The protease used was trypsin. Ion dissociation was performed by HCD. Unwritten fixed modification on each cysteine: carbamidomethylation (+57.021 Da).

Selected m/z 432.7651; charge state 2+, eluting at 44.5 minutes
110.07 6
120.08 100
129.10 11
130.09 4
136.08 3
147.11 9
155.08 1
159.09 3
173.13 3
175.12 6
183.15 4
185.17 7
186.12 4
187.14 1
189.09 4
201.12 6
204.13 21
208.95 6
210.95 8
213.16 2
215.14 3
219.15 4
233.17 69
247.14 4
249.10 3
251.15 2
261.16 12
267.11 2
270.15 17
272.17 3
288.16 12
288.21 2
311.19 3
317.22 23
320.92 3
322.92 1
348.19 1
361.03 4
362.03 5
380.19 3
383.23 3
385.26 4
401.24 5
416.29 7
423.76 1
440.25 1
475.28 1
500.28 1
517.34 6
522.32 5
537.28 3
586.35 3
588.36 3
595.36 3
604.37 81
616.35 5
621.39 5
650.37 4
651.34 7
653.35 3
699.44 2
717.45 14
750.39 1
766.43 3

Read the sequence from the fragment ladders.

Given a precursor m/z of 432.7651 and a charge of 2+, the neutral mass equals 863.516 Da.

y series, C-terminal end first, starting from the mass of water plus a proton (19.018):
y1 147.11: +128.09 = K
y2 204.13: +57.02 = G
y3 317.22: +113.09 = L/I
y4 416.29: +99.07 = V
y5 517.34: +101.05 = T
y6 604.37: +87.03 = S
y7 717.45: +113.08 = L/I
Mass difference, last y ion to MH+: 147.07 = F

Take a proton (1.007) as the start and read the b series from the N-terminus:
b2 261.16: +260.15 = maybe F + L/I; order not shown
b3 348.19: +87.03 = S

Assigned peptide FLSTVLGK, theoretical mass 863.512 Da. The steps do not tell L from I, so the letters chosen there are not shown by the ladders.

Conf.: 0.99
Fragment matches: 120.08 -> imm(F), 129.10 -> y1-H2O, 130.09 -> y1-NH3, 147.11 -> y1, 173.13 -> internal LS-CO, 185.17 -> internal VL-CO, 186.12 -> y2-H2O, 189.09 -> internal ST, 201.12 -> internal LS, 204.13 -> y2, 213.16 -> internal VL, 233.17 -> a2, 261.16 -> b2, 270.15 -> internal STV-H2O, 288.16 -> internal STV, 317.22 -> y3, 348.19 -> b3, 401.24 -> internal LSTV, 416.29 -> y4, 423.76 -> prec-H2O(2+), 517.34 -> y5, 604.37 -> y6, 699.44 -> y7-H2O, 717.45 -> y7